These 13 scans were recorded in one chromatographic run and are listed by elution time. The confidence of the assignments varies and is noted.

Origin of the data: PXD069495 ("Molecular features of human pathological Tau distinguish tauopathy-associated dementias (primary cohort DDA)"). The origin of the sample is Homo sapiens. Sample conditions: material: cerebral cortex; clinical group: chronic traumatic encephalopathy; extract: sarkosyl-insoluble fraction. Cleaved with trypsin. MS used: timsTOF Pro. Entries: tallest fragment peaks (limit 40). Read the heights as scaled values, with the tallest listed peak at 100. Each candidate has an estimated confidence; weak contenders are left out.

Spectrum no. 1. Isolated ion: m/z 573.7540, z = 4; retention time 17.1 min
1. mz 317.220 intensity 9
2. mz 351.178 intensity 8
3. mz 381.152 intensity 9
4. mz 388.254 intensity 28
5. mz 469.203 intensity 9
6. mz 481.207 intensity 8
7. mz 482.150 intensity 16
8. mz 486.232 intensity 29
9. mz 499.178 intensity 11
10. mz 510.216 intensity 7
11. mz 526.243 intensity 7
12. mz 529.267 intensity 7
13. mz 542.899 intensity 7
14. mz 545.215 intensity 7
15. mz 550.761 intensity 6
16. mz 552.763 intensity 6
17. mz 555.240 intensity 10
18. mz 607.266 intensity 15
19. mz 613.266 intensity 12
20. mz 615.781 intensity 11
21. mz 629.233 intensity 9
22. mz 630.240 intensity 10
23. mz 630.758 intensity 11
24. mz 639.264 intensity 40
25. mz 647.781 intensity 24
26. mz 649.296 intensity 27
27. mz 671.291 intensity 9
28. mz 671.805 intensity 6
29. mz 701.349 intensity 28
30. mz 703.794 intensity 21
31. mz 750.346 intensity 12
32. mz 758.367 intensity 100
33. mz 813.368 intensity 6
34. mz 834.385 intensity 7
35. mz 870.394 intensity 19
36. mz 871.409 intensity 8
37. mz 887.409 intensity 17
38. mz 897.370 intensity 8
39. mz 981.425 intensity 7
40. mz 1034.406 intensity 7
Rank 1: KDQGGYTM(+15.99)HQDQEGDT(-18.01)DAGLK (toss-up); KDQGGYTM(+15.99)HQDQEGDTD(-18.01)AGLK (long shot); KDQGGYTM(+15.99)HQDQEGD(-18.01)TDAGLK (long shot)
Peaks accounted for for the leading candidate:
y8 758.367
b11++ 639.264
b5 486.232
y7 701.349
y4 388.254
b6 649.296
y9-NH3 870.394
y9 887.409
b7 750.346
b11-NH3++ 630.758
int(HQD) 381.152
y3 317.220
b12+++ 469.203
b8 897.370
y7++ 351.178

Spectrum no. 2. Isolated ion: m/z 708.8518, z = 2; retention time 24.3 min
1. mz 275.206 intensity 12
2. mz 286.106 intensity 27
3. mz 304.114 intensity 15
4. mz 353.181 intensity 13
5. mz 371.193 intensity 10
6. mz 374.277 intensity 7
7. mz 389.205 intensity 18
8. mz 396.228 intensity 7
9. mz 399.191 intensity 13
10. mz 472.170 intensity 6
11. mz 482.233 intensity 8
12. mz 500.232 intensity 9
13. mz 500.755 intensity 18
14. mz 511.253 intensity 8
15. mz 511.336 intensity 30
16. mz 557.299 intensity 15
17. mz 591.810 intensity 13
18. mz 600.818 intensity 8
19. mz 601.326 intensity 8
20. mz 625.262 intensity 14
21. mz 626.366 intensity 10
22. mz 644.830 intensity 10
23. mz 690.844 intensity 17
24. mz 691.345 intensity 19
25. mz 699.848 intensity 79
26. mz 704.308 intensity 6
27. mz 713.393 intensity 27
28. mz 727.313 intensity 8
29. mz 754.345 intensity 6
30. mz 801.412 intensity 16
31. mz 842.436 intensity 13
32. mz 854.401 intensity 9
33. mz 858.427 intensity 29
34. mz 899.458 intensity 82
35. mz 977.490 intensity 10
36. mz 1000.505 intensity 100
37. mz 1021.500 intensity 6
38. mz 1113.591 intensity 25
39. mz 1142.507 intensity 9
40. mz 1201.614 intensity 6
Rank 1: ESSLTGESDHVKK (near certain)
Peaks accounted for:
y9 1000.505
y8 899.458
precursor-H2O++ 699.848
y4 511.336
b3-H2O 286.106
y6 713.393
y10 1113.591
y9++ 500.755
int(SSLT) 389.205
y10++ 557.299
b3 304.114
y11-H2O++ 591.810
y7 842.436
b4-H2O 399.191
y2 275.206
y5 626.366
b5-H2O 500.232
b11 1142.507
y11++ isotope 601.326
y11++ 600.818
y3 374.277
b7 704.308

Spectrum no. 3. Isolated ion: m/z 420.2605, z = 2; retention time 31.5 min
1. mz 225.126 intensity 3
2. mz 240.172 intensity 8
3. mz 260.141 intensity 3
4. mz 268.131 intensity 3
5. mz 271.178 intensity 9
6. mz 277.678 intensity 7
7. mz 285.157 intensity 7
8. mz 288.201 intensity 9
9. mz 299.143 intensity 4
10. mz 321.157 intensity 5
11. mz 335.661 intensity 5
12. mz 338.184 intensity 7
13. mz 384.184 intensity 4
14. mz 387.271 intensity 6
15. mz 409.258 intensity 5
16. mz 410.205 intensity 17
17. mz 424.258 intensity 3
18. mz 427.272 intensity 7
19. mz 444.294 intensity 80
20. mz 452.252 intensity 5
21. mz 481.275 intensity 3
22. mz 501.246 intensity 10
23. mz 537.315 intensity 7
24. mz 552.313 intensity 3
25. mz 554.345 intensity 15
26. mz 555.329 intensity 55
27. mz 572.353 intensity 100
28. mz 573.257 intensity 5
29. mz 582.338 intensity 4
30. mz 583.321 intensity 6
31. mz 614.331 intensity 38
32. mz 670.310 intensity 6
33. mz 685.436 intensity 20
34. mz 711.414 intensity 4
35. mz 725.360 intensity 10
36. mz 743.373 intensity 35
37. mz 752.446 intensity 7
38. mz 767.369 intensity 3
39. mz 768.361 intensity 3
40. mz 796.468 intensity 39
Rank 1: AT(-18.01)IQGVLR (very likely)
Peaks accounted for:
y5 572.353
y4 444.294
y5-NH3 555.329
y6 685.436
y2-NH3 271.178
y2 288.201
a3 240.172
int(QGV) 285.157
y3 387.271
b6 552.313

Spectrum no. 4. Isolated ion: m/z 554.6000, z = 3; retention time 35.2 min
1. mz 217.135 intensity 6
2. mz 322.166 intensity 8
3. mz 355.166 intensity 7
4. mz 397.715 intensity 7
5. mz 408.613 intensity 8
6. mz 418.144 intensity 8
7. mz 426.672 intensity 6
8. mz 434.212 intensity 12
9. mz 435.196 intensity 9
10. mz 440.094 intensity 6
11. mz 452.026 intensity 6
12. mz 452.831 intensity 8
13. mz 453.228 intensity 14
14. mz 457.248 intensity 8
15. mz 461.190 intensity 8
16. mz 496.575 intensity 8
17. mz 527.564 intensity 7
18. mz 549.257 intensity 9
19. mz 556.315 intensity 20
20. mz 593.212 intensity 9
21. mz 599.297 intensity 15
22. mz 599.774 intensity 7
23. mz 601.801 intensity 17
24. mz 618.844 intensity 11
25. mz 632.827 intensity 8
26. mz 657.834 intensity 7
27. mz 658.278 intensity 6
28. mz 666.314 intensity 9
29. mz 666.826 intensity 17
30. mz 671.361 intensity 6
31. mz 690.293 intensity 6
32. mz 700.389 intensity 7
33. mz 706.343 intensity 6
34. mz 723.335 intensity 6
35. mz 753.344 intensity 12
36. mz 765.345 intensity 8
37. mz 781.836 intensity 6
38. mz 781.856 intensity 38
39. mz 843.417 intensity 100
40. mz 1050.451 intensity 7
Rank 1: VGC(+71.04)EGSSKPFFYNR (very likely)
Peaks accounted for:
y6 843.417
y13++ 781.856
y10++ 601.801
y4 599.297
y3-H2O 434.212
y12++ 753.344
y11++ 666.314
y3-NH3 435.196

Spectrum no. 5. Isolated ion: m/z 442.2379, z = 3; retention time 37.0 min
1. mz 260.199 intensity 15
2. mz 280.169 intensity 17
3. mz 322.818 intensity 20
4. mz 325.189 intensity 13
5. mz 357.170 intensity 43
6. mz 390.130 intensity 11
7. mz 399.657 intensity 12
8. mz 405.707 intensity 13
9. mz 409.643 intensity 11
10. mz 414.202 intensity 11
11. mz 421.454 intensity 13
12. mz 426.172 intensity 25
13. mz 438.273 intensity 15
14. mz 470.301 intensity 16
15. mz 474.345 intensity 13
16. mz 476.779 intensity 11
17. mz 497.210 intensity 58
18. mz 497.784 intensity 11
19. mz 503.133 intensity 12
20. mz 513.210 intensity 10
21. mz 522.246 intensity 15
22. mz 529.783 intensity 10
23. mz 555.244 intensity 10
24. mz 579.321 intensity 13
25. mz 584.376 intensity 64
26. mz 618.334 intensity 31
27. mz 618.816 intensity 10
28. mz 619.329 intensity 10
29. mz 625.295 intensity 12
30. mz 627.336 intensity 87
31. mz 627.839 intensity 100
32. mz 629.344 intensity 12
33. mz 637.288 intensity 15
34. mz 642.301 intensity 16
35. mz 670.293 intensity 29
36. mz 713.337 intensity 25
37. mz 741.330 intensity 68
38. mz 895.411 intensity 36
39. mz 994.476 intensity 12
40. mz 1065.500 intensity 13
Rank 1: AD(-18.01)DGRPFPQVIK (long shot); ADD(-18.01)GRPFPQVIK (long shot)
Peaks accounted for for the leading candidate:
y11++ isotope 627.839
y11++ 627.336
b7 741.330
y5 584.376
b5 497.210
y11-H2O++ 618.334
int(D(-18.01)DGR) 426.172
a7 713.337
y4-NH3 470.301
y2 260.199
int(PQVI) 438.273
int(PQV) 325.189
y11-NH3++ 618.816

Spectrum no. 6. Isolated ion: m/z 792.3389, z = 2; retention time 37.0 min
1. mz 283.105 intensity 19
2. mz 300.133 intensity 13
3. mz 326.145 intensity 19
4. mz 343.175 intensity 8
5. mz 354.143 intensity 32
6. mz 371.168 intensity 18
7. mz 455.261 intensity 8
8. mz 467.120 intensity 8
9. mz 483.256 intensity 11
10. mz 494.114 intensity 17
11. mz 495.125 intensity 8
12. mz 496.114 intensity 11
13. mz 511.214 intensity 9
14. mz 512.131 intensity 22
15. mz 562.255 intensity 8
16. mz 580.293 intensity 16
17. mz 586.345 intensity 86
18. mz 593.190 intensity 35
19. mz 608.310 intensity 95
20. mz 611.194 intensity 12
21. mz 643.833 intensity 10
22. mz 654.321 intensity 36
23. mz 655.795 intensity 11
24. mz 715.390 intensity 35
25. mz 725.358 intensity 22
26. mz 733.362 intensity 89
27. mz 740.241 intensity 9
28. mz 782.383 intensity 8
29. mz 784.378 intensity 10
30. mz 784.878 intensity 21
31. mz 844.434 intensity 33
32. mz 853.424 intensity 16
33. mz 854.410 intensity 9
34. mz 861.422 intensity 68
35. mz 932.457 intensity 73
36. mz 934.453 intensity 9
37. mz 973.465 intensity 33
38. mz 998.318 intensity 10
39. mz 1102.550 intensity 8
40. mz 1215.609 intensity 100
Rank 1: SADC(+47.98)SVEEEPWKR (very likely)
Peaks accounted for:
y4 586.345
y5 715.390
b6-H2O 593.190
y6 844.434
y7 973.465
b5 512.131
b5-H2O 494.114
y9++ 580.293
b6 611.194
y10++ 655.795
b9 998.318
b7 740.241

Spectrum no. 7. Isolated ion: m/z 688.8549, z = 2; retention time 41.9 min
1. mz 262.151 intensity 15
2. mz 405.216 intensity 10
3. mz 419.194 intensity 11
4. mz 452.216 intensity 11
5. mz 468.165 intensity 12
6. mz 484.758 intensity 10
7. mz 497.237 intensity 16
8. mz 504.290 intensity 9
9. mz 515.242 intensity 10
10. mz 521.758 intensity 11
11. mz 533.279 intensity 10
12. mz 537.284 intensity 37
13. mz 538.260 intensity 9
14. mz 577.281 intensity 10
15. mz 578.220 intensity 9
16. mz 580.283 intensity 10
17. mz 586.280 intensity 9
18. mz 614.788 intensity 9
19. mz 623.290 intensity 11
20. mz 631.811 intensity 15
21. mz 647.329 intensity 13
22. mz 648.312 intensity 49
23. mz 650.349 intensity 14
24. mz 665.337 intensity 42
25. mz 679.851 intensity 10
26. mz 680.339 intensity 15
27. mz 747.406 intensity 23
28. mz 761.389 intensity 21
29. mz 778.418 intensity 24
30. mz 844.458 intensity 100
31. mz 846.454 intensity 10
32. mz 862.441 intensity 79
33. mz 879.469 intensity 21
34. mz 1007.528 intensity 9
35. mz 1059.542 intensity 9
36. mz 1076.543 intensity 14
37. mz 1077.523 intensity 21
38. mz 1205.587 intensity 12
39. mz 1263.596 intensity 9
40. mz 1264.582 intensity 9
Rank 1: no reliable match

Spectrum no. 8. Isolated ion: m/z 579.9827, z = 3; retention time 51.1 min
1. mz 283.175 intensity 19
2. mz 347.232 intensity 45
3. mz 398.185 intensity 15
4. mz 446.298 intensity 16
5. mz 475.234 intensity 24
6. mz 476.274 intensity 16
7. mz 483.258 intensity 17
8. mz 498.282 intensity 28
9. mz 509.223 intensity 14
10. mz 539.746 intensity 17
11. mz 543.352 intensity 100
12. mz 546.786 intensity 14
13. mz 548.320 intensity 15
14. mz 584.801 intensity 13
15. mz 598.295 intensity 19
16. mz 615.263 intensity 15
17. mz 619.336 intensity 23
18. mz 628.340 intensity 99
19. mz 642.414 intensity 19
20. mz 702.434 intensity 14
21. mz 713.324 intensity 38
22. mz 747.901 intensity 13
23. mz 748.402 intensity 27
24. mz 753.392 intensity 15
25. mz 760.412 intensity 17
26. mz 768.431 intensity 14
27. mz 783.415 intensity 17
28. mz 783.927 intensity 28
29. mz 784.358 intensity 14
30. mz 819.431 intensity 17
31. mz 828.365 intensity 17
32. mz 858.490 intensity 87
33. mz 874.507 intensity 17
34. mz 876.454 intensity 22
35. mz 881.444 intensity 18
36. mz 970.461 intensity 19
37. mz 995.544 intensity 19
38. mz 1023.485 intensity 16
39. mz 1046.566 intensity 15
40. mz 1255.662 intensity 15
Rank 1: TAAS(-18.01)GIPYHSEVPVSLK (very likely)
Peaks accounted for:
y5 543.352
y11++ 628.340
y8 858.490
y3 347.232
int(PYHSEV) 713.324
y9++ 498.282
b10-H2O++ 475.234
y11-H2O++ 619.336
b12++ 598.295
y9 995.544
y6 642.414
b6 483.258
b11-H2O++ 539.746
y15++ 783.415
y4 446.298
int(PYH) 398.185
y11 1255.662
y14++ 747.901

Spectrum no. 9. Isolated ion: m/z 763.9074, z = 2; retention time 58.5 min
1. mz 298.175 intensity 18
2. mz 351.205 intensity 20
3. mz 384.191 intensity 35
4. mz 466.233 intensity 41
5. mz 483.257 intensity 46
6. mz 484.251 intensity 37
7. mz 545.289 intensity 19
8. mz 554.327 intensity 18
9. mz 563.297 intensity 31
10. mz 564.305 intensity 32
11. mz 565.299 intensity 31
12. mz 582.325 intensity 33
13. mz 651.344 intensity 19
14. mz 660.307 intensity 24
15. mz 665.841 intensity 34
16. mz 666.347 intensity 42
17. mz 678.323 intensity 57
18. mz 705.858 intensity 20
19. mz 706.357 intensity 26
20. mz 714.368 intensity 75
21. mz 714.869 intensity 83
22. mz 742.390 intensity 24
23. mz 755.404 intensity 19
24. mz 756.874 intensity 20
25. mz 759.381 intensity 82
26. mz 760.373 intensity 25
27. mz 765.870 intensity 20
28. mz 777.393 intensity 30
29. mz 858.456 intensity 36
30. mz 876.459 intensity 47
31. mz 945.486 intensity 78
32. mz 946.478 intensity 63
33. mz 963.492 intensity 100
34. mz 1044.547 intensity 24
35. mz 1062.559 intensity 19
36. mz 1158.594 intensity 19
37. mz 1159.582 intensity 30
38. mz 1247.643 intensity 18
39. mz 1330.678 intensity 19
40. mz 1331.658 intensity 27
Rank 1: VPTANVS(-18.01)VVDLTC(+71.04)R (toss-up); VPTANVSVVD(-18.01)LTC(+71.04)R (long shot); VPTANVSVVDLT(-18.01)C(+71.04)R (long shot)
Peaks accounted for for the leading candidate:
y13++ isotope 714.869
y6-H2O 759.381
y8 945.486
y13++ 714.368
y5 678.323
y7 876.459
b5 483.257
y12++ isotope 666.347
b5-NH3 466.233
y7-H2O 858.456
y12++ 665.841
b6 582.325
b6-NH3 565.299
y4 563.297
y6 777.393
y13-NH3++ isotope 706.357
y5-H2O 660.307
y9 1044.547
y13-NH3++ 705.858
b4-H2O 351.205
y10 1158.594
b7 651.344
y4-H2O 545.289
y12 1330.678
b3 298.175
a6 554.327

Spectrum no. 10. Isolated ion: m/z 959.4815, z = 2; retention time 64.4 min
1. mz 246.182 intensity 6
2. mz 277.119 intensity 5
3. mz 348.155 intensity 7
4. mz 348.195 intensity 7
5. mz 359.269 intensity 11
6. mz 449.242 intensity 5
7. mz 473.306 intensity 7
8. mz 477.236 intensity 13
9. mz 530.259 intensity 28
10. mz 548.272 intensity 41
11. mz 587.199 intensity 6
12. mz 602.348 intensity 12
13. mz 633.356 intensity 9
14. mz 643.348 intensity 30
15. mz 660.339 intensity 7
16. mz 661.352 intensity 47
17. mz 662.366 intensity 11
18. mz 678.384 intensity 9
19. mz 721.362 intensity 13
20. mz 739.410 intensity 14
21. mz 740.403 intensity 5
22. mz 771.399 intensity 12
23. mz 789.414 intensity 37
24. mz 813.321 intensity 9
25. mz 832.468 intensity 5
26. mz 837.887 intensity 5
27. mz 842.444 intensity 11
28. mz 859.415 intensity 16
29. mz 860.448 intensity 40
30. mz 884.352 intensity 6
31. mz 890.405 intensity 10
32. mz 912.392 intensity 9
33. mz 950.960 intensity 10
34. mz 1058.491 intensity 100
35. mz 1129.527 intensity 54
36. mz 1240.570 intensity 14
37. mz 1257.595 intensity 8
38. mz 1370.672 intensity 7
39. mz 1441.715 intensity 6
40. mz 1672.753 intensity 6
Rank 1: TVFEALQAPAC(+47.98)HENLVK (very likely)
Peaks accounted for:
y9 1058.491
y10 1129.527
b6 661.352
b5 548.272
b8 860.448
b7 789.414
b6-H2O 643.348
b5-H2O 530.259
y15++ 859.415
y6 739.410
y11-NH3 1240.570
y13++ 721.362
b4 477.236
y5 602.348
b7-H2O 771.399
b8-H2O 842.444
y3 359.269
precursor-NH3++ 950.960
y7 890.405
y11 1257.595
int(FEA) 348.155
y12 1370.672
b3 348.195
y4 473.306
y13 1441.715
y2 246.182
b15 1672.753
int(FE) 277.119
a4 449.242

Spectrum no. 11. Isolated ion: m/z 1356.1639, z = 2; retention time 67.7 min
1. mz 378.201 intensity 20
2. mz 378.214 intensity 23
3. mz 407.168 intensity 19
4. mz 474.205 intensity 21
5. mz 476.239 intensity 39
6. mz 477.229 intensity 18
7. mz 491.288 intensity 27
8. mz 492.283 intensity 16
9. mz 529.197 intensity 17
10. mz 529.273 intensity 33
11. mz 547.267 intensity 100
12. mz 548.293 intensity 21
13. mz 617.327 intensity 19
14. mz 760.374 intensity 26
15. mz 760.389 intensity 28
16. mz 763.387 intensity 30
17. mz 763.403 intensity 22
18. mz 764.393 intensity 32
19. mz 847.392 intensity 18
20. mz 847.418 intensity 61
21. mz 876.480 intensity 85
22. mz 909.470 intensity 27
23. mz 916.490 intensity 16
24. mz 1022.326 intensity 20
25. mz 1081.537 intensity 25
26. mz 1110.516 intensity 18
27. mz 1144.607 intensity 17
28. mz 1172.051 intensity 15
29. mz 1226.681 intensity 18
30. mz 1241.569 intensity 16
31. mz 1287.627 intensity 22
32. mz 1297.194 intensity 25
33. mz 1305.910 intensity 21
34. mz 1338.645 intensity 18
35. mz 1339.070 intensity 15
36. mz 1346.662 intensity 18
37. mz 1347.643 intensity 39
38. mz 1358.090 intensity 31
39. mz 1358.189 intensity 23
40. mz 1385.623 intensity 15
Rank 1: TIYISGQIGM(+15.99)DPSSGQLVSGGVAEEAK picked at isotope +1 (toss-up); TIYISGQIGM(+15.99)DPSSGQ(+0.98)LVSGGVAEEAK (long shot)
Peaks accounted for for the leading candidate:
y5 547.267
b8 876.480
y9 847.418
y4 476.239
y8 760.389
b4 491.288
b7 763.403
b3 378.201
b6-H2O 617.327
y23++ 1110.516
precursor-H2O++ 1346.662
b9-NH3 916.490

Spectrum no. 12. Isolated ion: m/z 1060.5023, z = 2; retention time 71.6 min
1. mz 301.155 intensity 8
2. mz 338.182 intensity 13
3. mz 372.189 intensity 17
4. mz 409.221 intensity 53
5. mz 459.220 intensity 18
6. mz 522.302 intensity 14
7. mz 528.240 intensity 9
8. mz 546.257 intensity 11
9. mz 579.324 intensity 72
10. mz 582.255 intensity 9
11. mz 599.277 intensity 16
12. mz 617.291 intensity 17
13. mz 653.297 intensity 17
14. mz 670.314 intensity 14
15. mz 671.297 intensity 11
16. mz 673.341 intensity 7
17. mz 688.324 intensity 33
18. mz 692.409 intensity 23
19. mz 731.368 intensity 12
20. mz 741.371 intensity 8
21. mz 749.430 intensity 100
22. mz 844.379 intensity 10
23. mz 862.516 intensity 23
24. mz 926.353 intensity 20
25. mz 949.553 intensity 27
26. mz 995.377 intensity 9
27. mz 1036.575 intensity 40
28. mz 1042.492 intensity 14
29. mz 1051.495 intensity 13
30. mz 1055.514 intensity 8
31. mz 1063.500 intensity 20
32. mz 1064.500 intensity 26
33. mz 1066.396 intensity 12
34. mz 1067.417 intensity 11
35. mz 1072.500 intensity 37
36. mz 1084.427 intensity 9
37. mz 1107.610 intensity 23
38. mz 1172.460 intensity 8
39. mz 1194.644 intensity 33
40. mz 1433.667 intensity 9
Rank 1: SNVASSAAC(+47.98)SSASSLGLGLAYR (very likely)
Peaks accounted for:
y7 749.430
y5 579.324
y3 409.221
y10 1036.575
b8 688.324
y12 1194.644
y9 949.553
y6 692.409
y11 1107.610
y8 862.516
b10 926.353
b5 459.220
b7 617.291
b4 372.189
b7-H2O 599.277
b8-H2O 670.314
y4 522.302
y2 338.182
precursor-H2O++ 1051.495
b12-H2O 1066.396
b8-NH3 671.297
b6 546.257
b6-H2O 528.240
b11-H2O 995.377
b12 1084.427
b3 301.155

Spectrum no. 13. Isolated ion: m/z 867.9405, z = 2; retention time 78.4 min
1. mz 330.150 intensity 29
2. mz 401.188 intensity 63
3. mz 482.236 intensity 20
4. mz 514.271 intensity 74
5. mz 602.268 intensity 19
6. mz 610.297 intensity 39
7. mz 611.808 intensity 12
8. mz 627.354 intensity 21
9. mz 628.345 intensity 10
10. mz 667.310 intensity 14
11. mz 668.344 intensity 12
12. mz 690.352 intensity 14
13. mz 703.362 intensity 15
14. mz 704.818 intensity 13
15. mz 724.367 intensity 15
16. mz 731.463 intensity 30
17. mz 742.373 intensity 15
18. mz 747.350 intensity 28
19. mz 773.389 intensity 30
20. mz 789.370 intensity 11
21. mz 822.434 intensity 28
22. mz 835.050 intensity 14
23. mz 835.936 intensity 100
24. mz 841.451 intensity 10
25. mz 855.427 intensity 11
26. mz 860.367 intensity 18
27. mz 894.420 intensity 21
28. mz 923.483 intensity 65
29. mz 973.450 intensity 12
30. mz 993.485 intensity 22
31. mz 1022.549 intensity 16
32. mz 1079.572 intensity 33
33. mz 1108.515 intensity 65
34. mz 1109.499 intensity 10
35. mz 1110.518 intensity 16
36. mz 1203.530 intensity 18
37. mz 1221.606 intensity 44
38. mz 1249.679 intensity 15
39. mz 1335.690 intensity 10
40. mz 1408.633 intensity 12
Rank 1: (+27.99)-AMVALIDVFHQYSGR (likely)
Peaks accounted for:
b5 514.271
y9 1108.515
b4 401.188
y10 1221.606
y5 610.297
b3 330.150
y6 747.350
y8 993.485
b6 627.354
y7 894.420
y4 482.236
b7 742.373
b7-H2O 724.367
y12++ 703.362
b8 841.451